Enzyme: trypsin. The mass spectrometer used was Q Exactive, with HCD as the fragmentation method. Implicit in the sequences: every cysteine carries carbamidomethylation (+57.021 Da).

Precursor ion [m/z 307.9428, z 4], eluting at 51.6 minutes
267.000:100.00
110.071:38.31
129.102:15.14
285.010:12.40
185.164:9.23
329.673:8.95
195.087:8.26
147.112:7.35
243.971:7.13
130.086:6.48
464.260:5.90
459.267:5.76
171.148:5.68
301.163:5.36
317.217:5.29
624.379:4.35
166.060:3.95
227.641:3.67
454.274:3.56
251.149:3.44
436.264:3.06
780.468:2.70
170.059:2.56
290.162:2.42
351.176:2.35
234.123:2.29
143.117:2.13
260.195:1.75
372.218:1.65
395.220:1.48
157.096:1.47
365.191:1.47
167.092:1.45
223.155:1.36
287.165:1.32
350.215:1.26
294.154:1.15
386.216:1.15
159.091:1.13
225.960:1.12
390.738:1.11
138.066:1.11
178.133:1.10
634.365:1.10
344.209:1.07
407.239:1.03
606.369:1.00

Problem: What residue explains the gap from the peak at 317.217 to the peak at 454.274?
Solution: The distance between the peaks is 137.057, which fits the residue mass of histidine (H), 137.059.

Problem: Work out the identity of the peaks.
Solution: 147.112: y1 | 260.195: y2 | 317.217: y3 | 454.274: y4 | 227.641: y4^2 | 624.379: y6 | 780.468: y8 | 390.738: y8^2 | 459.267: y9^2 | 344.209: y10^3 | 129.102: y1-H2O | 130.086: y1-NH3 | 436.264: y4-H2O | 171.148: a2 | 294.154: internal HGV | 350.215: internal VIH | 351.176: internal HGVG | 365.191: internal GLHG | 407.239: internal VIHG | 110.071: immonium H

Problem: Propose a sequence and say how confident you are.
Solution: VVIHGVGLHGLK
Confidence: 0.99

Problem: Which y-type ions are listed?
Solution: y1, y2, y3, y4, y6, y8, y9 and y10.